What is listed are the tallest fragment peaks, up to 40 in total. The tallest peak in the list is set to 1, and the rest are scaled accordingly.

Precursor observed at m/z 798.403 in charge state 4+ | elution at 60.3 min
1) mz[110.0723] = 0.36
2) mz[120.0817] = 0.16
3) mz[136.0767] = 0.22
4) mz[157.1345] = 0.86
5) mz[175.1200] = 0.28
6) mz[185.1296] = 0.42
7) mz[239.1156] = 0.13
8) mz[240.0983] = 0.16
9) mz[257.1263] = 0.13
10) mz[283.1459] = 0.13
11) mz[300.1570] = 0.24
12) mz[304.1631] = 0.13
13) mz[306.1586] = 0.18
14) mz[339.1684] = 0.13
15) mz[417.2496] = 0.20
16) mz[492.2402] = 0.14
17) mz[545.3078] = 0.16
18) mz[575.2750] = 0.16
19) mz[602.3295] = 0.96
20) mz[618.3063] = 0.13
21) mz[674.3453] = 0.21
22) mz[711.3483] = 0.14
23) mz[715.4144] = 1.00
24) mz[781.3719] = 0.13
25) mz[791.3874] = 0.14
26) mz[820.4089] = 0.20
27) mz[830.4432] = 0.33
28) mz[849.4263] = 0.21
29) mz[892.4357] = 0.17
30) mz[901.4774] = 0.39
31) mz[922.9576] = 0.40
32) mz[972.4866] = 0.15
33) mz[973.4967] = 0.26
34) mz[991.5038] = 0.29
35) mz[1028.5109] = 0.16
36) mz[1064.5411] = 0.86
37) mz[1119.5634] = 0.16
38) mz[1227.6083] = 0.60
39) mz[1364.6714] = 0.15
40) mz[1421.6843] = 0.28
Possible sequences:
1. ALDPAHWTVQQVFYLGHYYADLGQLER, 0.99
Mods: none | Theoretical neutral mass: 3189.5672 Da | Bond coverage: 21 of 26 | Species: Homo sapiens | Residues whose order the peaks leave open: A1-L2, P4-W7, Y14-L15
Assigned peaks: 715.41 (y6), 602.33 (y5), 1064.54 (y9), 157.13 (a2), 1227.61 (y10), 185.13 (b2), 922.96 (y15++), 901.48 (y8), 110.07 (Imm-H), 830.44 (y7), 991.50 (b9), 1421.68 (y12), 175.12 (y1), 973.50 (b9-H2O), 300.16 (b3), 136.08 (Imm-Y), 849.43 (y14++), 417.25 (y3), 820.41 (b14-NH3++), 306.16 (internal PAH), 892.44 (b8), 120.08 (Imm-F), 1119.56 (b10), 545.31 (y4), 972.49 (y16++), 1364.67 (y11), 492.24 (internal PAHW), 791.39 (b7), 711.35 (y12++), 304.16 (y2), 257.13 (internal QQ)

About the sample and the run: The biological source of the sample is Homo sapiens. Enzyme: trypsin. Fragmentation method: HCD.